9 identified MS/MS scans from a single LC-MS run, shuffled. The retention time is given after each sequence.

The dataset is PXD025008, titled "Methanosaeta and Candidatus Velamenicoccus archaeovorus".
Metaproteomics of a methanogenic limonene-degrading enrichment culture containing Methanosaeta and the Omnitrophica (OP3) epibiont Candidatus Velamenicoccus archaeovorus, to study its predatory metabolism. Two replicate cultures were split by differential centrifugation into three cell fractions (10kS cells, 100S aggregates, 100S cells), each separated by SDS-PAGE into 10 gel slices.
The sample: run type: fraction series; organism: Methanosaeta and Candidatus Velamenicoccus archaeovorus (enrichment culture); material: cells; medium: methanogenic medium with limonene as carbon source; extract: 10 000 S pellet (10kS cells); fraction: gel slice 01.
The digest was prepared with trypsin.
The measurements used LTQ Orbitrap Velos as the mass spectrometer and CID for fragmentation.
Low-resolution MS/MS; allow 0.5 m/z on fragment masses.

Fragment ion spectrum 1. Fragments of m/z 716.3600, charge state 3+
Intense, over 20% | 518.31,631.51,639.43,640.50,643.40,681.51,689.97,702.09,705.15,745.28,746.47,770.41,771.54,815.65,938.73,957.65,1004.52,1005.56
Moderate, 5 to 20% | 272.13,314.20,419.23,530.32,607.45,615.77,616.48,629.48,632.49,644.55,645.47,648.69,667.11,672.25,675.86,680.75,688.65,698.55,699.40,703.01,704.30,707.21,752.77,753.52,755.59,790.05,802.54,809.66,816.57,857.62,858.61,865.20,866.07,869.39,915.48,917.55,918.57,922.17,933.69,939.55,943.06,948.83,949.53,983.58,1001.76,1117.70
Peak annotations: y2+ +PR = 272.13, y3+ +M(ox) = 419.23, y4+ +V = 518.31, y5+ +L = 631.51, y6+ +N = 745.28, y7+ +I = 858.61, y13++ = 809.66, b5+ = 530.32, b6+ +L = 643.40, b11++ = 645.47, b12++ +I = 702.09, b14++ +NL = 815.65, b15++ +V = 865.20, b16++ +M(ox) = 938.73, y5+ M+1 = 632.49, b6+ M+1 = 644.55, y6+ M+1 = 746.47
Potential peptides:
* AVDMLLQM(ox)DQQINLVM(ox)PR: 99%
Recorded at 60.4 min

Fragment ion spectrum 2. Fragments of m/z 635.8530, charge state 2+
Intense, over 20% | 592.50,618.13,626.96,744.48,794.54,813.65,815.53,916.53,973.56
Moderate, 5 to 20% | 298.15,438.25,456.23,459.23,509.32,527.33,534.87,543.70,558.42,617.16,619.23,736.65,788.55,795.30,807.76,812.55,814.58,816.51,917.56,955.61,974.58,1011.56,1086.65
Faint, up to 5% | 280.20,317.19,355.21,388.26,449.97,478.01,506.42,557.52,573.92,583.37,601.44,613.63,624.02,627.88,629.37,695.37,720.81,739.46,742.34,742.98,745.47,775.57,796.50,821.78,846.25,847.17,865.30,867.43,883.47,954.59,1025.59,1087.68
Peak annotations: y3+ +AVK = 317.19, y4+ +A = 388.26, y5+ +A = 459.23, y6+ +V = 558.42, y7+ +A = 629.37, y8+ +D = 744.48, y9+ +A = 815.53, y10+ +T = 916.53, y11+ +G = 973.56, y12+ +L = 1086.65, y13++ +P = 592.50, b3+ +SPL = 298.15, b4+ +G = 355.21, b5+ +T = 456.23, b6+ +A = 527.33, b9+ +DAV = 812.55, b10+ +A = 883.47, b11+ +A = 954.59, b12+ +A = 1025.59, y11-H2O+ = 955.61, y12-H2O++ = 534.87, b3-H2O+ = 280.20, b5-H2O+ = 438.25, b6-H2O+ = 509.32, b8-H2O+ = 695.37, b9-H2O+ = 794.54, precursor-H2O++ = 626.96, y8+ M+1 = 745.47, y9+ M+1 = 816.51, y10+ M+1 = 917.56, y11+ M+1 = 974.58, y12+ M+1 = 1087.68
Potential peptides:
* SPLGTADAVAAAVK: 99%
Recorded at 45.6 min

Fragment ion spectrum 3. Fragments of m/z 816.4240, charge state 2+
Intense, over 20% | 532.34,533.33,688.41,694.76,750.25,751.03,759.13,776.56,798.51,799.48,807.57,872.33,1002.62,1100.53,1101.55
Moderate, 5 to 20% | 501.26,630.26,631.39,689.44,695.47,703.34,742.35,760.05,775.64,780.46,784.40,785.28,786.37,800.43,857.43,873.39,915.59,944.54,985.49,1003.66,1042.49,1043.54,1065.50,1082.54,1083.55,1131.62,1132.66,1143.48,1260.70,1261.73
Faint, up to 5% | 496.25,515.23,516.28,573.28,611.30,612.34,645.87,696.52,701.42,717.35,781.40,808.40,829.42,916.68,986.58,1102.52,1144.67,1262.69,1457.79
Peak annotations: y4+ = 532.34, y5+ +V = 631.39, y6+ +G = 688.41, y8+ +VQ = 915.59, y9+ +S = 1002.62, y10+ +E = 1131.62, y11+ +E = 1260.70, y13++ +QK = 759.13, b4+ = 501.26, b5+ +E = 630.26, b6+ +S = 717.35, b8+ +VQ = 944.54, b10+ +GV = 1100.53, b13+ +PFL = 1457.79, y4-NH3+ = 515.23, y9-NH3+ = 985.49, b10-H2O+ = 1082.54, b7-H2O+ or y7-H2O+ = 798.51, precursor-H2O++ = 807.57, y4+ M+1 = 533.33, y6+ M+1 = 689.44, y8+ M+1 = 916.68, y9-NH3+ M+1 = 986.58, y9+ M+1 = 1003.66, b10+ M+1 = 1101.55, y10+ M+1 = 1132.66, y11+ M+1 = 1261.73
Potential peptides:
* DQKEESVQGVPFLR: 99%
Recorded at 47.0 min

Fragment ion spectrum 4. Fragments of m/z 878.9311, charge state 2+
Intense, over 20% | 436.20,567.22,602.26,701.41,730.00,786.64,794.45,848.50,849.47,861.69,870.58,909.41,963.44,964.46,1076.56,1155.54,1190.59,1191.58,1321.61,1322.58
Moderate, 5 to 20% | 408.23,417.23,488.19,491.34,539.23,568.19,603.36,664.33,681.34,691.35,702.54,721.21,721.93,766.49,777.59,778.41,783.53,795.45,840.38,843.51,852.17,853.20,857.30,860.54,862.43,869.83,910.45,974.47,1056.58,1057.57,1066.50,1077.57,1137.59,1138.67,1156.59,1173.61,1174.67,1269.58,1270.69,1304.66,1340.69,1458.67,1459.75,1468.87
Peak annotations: y3+ +QNR = 417.23, y4+ +A = 488.19, y5+ +N = 602.26, y6+ +V = 701.41, y7+ +F = 848.50, y8+ +D = 963.44, y9+ +L = 1076.56, y10+ +N = 1190.59, y11+ +M = 1321.61, y12+ +H = 1458.67, y12++ = 730.00, y13++ +L = 786.64, y14++ +N = 843.51, b4+ = 436.20, b5+ +M = 567.22, b6+ +N = 681.34, b7+ +L = 794.45, b8+ +D = 909.41, b9+ +F = 1056.58, b10+ +V = 1155.54, b11+ +N = 1269.58, b12+ +A = 1340.69, b13+ +Q = 1468.87, y10-NH3+ = 1173.61, y11-NH3+ = 1304.66, b6-NH3+ = 664.33, b10-H2O+ = 1137.59, b10-NH3+ = 1138.67, a4+ = 408.23, a5+ = 539.23, precursor-H2O++ = 869.83, b5+ M+1 = 568.19, y5+ M+1 = 603.36, y6+ M+1 = 702.54, b7+ M+1 = 795.45, y7+ M+1 = 849.47, b8+ M+1 = 910.45, y8+ M+1 = 964.46, b9+ M+1 = 1057.57, y9+ M+1 = 1077.57, b10+ M+1 = 1156.59, y10+ M+1 = 1191.58, b11+ M+1 = 1270.69, y11+ M+1 = 1322.58, y12+ M+1 = 1459.75
Potential peptides:
* ANLHMNLDFVNAQNR: 99%
Recorded at 48.4 min

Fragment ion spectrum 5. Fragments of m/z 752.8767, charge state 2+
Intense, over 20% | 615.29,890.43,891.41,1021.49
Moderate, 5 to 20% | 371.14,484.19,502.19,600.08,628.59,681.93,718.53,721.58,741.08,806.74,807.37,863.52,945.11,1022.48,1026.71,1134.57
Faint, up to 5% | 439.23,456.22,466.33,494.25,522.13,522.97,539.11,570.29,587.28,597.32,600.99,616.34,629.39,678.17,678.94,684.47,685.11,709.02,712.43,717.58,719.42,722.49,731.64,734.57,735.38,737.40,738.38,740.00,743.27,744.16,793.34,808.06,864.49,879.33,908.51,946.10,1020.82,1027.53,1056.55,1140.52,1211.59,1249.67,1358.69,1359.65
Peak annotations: y4+ = 494.25, y7+ +NNA = 793.34, y8+ +P = 890.43, y9+ +M = 1021.49, y10+ +I = 1134.57, y11+ +D = 1249.67, y12++ +L = 681.93, b4+ = 371.14, b5+ +I = 484.19, b6+ +M = 615.29, b7+ +P = 712.43, b11+ = 1140.52, b12+ +A = 1211.59, b13+ +F = 1358.69, b5-H2O+ = 466.33, b6-H2O+ = 597.32, a5+ = 456.22, a6+ = 587.28, b6+ M+1 = 616.34, y8+ M+1 = 891.41, y9+ M+1 = 1022.48, b13+ M+1 = 1359.65
Potential peptides:
* AALDIMPNNAEAFK: 99%
Recorded at 52.3 min

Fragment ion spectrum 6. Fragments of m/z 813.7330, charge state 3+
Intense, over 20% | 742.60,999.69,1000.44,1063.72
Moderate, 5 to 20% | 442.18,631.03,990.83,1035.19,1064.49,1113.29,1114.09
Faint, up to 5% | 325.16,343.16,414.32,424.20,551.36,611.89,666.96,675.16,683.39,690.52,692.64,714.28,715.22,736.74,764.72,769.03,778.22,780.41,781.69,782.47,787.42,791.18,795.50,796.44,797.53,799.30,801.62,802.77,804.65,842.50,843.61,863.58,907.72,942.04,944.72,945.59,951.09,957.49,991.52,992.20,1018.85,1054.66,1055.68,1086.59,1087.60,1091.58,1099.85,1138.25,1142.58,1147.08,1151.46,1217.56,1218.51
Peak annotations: y8+ = 957.49, y9+ +E = 1086.59, y10+ +M = 1217.56, y15++ = 907.72, y17++ +PS = 999.69, y17+++ = 666.96, y18++ +A = 1035.19, y19++ +G = 1063.72, y20++ +V = 1113.29, b5+ = 442.18, b15++ = 799.30, b18++ +QYF = 1018.85, b5-H2O+ = 424.20, y9+ M+1 = 1087.60, y10+ M+1 = 1218.51
Potential peptides:
* TLVGAPSPKDQQMEDQYFGSIK: 99%
Recorded at 49.9 min

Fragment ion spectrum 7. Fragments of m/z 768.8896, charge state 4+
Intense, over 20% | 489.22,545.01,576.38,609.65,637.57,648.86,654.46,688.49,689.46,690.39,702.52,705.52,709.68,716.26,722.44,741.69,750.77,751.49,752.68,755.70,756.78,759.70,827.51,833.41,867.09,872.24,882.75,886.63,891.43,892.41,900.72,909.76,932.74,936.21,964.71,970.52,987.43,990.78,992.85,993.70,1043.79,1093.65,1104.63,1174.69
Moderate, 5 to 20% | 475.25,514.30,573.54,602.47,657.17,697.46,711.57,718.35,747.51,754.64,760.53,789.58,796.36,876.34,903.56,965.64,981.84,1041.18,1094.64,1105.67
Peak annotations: y4+ = 475.25, y5+ +T = 576.38, y6+ +I = 689.46, y8+ +DS = 891.43, y10+ +TT = 1093.65, y17++ = 872.24, y18++ +G = 900.72, y19++ +A = 936.21, y20++ +G = 964.71, y22++ +TG = 1043.79, b6+ = 654.46, b10++ = 545.01, b11++ +G = 573.54, b13++ +GA = 637.57, b15++ +GS = 709.68, b17++ +SS = 796.36, b21++ = 990.78, b22++ +T = 1041.18, b9+ or y30+++ = 987.43, y21++ or y9+ = 992.85, y11-H2O+ or a12+ = 1174.69, y6+ M+1 = 690.39, y8+ M+1 = 892.41, y10+ M+1 = 1094.64
Potential peptides:
* LRDIGVDFATGGAGSSSSTTVTTDSITQSLK: 99%
Recorded at 58.2 min

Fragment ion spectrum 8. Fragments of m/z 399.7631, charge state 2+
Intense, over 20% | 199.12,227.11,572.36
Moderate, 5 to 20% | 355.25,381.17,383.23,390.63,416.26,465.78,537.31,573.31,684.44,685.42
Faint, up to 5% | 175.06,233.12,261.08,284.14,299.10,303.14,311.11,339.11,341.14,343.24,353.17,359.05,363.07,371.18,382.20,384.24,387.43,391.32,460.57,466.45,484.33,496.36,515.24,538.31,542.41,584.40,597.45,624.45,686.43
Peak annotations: y2+ +QR = 303.14, y3+ +L = 416.26, y4+ +V = 515.24, y5+ +G = 572.36, y6++ +L = 343.24, b2+ +LL = 227.11, b3+ +G = 284.14, b4+ +V = 383.23, b5+ +L = 496.36, a2+ = 199.12, a4+ = 355.25, precursor-H2O++ = 390.63, b4+ M+1 = 384.24, y5+ M+1 = 573.31
Potential peptides:
* LLGVLQR: 99%
Recorded at 37.7 min

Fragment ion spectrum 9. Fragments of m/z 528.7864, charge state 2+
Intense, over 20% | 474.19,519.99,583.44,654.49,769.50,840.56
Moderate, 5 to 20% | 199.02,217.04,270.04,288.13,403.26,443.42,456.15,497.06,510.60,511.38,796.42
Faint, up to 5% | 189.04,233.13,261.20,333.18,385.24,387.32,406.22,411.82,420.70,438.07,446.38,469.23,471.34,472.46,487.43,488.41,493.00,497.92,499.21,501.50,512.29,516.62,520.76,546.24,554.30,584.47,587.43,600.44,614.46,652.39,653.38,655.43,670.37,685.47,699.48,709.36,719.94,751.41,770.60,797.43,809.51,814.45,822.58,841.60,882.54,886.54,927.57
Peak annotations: y3+ +VLR = 387.32, y5+ +PV = 583.44, y6+ +A = 654.49, y7+ +D = 769.50, y8+ +A = 840.56, y9++ +T = 471.34, b2+ +DT = 217.04, b3+ +A = 288.13, b4+ +D = 403.26, b5+ +A = 474.19, b7+ +PV = 670.37, b9+ +VL = 882.54, b2-H2O+ = 199.02, b3-H2O+ = 270.04, b5-H2O+ = 456.15, b7-H2O+ = 652.39, a2+ = 189.04, precursor-H2O++ = 519.99, y5+ M+1 = 584.47, y6+ M+1 = 655.43, y7+ M+1 = 770.60, y8+ M+1 = 841.60
Potential peptides:
* DTADAPVVLR: 99%
Recorded at 33.2 min